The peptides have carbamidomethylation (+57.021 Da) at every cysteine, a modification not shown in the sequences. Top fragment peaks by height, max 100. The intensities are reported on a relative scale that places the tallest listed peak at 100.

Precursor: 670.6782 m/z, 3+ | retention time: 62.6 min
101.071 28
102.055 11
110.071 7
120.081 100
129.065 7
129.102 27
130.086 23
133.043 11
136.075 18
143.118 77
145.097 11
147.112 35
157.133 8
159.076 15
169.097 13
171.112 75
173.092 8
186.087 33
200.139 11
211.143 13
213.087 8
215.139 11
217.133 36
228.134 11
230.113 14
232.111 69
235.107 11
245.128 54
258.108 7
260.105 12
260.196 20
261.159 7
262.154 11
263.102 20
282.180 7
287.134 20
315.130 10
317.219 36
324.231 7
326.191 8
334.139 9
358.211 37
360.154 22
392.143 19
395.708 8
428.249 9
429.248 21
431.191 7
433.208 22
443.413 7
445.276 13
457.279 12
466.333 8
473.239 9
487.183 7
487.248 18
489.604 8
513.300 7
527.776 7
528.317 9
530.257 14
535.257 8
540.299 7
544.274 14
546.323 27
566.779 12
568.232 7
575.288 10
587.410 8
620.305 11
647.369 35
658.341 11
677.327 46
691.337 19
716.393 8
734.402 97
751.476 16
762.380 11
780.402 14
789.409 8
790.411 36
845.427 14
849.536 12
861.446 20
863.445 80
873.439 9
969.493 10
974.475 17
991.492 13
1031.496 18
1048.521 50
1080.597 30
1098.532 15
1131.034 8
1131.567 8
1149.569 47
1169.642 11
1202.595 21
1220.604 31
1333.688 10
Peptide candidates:
* VAFDPFLATGQESTTQGLK	0.99
Mods: none
Precursor error: +1.1 ppm
Bond coverage: 16 of 18
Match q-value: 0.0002
Residues whose order the peaks leave open: V1-A2, F3-D4
Identified fragments: 101.071 is Imm-Q, 102.055 is Imm-E, 120.081 is Imm-F, 129.102 is y1-H2O, 130.086 is y1-NH3, 143.118 is a2, 145.097 is internal-AT-CO, 147.112 is y1, 159.076 is internal-TG, 171.112 is b2, 173.092 is internal-AT, 186.087 is internal-GQ, 213.087 is internal-DP, 217.133 is internal-PF-CO, 230.113 is internal-TQ, 235.107 is internal-FD-CO, 245.128 is internal-PF, 258.108 is internal-QE, 260.196 is y2, 261.159 is internal-FL, 263.102 is internal-FD, 287.134 is internal-TGQ, 315.130 is internal-GQE, 317.219 is y3, 334.139 is internal-AFD, 358.211 is internal-PFL, 360.154 is internal-FDP, 428.249 is y4-NH3, 429.248 is internal-PFLA, 431.191 is internal-AFDP, 433.208 is b4, 445.276 is y4, 473.239 is internal-DPFL, 487.248 is y9-H2O^2, 528.317 is y5-H2O, 530.257 is b5, 546.323 is y5, 566.779 is y11-NH3^2, 575.288 is y11^2, 647.369 is y6, 658.341 is y13-H2O^2, 677.327 is b6, 716.393 is y7-H2O, 734.402 is y7, 780.402 is y15-H2O^2, 789.409 is y15^2, 790.411 is b7, 845.427 is y8-H2O, 861.446 is b8, 863.445 is y8, 974.475 is y9-NH3, 991.492 is y9, 1031.496 is y10-NH3, 1048.521 is y10, 1131.567 is y11-H2O, 1149.569 is y11, 1202.595 is y12-H2O, 1220.604 is y12, 1333.688 is y13

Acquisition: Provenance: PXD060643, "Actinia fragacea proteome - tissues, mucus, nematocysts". The biological material was derived from Actinia fragacea. Conditions of this sample: extract: SDT buffer protein extract, trypsin digest. The protease here was trypsin. Instrument | Q Exactive HF.